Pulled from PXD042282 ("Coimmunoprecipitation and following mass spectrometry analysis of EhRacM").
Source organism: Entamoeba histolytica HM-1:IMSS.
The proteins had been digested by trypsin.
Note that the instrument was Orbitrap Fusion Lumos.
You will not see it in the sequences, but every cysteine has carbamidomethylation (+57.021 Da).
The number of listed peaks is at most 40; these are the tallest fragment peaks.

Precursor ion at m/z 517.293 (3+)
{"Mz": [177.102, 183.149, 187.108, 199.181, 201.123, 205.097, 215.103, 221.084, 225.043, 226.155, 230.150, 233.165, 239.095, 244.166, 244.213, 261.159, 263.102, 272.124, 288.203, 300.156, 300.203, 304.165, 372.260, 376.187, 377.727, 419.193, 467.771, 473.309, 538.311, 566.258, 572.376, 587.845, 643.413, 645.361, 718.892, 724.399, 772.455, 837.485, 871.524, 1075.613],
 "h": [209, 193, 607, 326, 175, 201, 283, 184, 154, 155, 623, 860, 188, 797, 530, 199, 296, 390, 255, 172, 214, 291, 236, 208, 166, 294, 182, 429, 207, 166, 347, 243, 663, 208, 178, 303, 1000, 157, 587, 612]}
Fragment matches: y2+ (244.166); y3+ (372.260); y4+ (473.309); y5+ (572.376); y6+ (643.413); y7+ (772.455); y8+ (871.524); y10+ (1075.613); y10++ (538.311); y11++ (587.845); y12++ (645.361); y13++ (718.892); b2+ (261.159); b3+ (376.187); y2-H2O+ (226.155); y7-H2O++ (377.727); a2+ (233.165); int(GF-CO) (177.102); int(DV-CO) (187.108); int(VT) (201.123); int(GF) (205.097); int(DV) (215.103); int(TK) (230.150); int(FD) (263.102); int(DVG) (272.124); int(VEA) (300.156); int(VGF) (304.165); int(FDVG) (419.193)
Top hit: IFDVGFVEAVTKPK [99%]
Mods: none | Formula: C74H116N16O20 | Calculated mass: 1548.8552 Da | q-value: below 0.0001 | Protein match: Sulfotransferase (EHI_181190, C4M5Z1) | Order taken from the database: G5-F6, P13-K14